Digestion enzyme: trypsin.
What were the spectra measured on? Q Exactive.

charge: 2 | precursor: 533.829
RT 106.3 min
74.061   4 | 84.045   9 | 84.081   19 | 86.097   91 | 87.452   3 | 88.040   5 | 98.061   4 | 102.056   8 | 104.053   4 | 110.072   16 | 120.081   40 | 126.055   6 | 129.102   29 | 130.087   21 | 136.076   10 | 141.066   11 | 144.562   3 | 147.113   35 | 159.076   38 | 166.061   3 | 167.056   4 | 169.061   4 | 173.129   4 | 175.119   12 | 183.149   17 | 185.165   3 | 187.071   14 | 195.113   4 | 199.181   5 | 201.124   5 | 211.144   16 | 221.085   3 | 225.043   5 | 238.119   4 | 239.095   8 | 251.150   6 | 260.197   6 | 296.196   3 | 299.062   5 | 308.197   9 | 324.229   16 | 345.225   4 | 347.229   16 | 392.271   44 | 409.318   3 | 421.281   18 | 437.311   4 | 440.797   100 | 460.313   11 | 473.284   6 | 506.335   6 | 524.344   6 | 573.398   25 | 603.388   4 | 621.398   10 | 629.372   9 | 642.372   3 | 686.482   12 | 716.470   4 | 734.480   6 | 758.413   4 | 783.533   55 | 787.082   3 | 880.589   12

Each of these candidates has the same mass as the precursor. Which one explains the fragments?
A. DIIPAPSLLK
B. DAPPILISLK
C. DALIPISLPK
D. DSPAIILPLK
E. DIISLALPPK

Choose B, DAPPILISLK. b and y ions matched: 3 for A, 11 for B, 4 for C, 2 for D and 1 for E.

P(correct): 0.99
Peak assignments: 147.113 y1, 260.197 y2, 347.229 y3, 460.313 y4, 573.398 y5, 686.482 y6, 783.533 y7, 392.271 y7^2, 880.589 y8, 440.797 y8^2, 187.071 b2, 129.102 y1-18, 130.087 y1-17, 169.061 b2-18, 88.040 a1, 159.076 a2, 173.129 internal IS-28, 183.149 internal PI-28, 195.113 internal PP, 201.124 internal IS, 211.144 internal PI, 308.197 internal PPI, 324.229 internal PIL, 421.281 internal PPIL, 437.311 internal PILI, 524.344 internal PILIS, 621.398 internal PPILIS, 84.081 imm K-17, 86.097 imm L/I